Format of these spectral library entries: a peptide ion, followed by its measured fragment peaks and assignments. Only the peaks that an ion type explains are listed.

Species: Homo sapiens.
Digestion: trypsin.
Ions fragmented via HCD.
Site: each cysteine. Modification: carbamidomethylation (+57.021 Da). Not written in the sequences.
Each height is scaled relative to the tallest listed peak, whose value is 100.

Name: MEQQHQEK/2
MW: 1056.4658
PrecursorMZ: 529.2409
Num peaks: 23
84.045 17 imm E-H2O
84.082 95 imm K-NH3
101.072 39 imm Q
101.108 12 imm K
104.054 100 imm M
110.072 22 imm H
129.103 65 y1-H2O
130.087 40 y1-NH3
147.113 59 y1
233.096 67 a2
258.146 37 y2-H2O
261.090 37 b2
276.155 41 y2
387.190 15 y3-NH3
390.688 34 y6-NH3^2+
404.214 11 y3
454.714 40 y7-H2O^2+
520.242 13 prec-H2O^2+
541.274 43 y4
669.328 15 y5
780.362 17 y6-NH3
797.387 22 y6
926.439 13 y7
Confidence in the match: very high, 99%